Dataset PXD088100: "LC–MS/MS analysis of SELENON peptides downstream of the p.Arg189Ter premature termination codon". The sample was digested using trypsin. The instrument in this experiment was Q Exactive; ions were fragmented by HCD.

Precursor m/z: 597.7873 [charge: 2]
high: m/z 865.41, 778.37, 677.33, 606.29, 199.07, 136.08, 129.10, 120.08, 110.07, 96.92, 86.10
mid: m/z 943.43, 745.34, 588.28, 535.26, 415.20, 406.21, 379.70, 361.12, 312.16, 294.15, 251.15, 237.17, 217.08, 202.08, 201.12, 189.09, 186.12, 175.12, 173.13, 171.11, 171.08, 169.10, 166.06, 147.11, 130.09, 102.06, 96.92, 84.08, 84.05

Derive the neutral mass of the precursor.
Mass (neutral) 1193.560 Da, computed as (m/z − 1.00728) × 2.

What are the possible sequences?
ESLSTAAEC(cam)VK - 99%

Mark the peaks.
84.05 (E-H2O immonium), 84.08 (K-NH3 immonium), 86.10 (L/I immonium), 102.06 (a1), 129.10 (y1-H2O), 130.09 (y1-NH3), 147.11 (y1), 173.13 (int SL-CO), 189.09 (a2), 199.07 (b2-H2O), 201.12 (int SL), 217.08 (b2), 312.16 (b3-H2O), 361.12 (int AEC(cam)), 406.21 (y3), 535.26 (y4), 588.28 (y5-H2O), 606.29 (y5), 677.33 (y6), 778.37 (y7), 865.41 (y8)

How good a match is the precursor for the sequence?
Calc. m/z 597.7872, error +0.2 ppm.

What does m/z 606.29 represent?
The identity of the m/z 606.29 peak is y5: the last 5 residues (AECVK), charge 1+.

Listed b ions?
b2.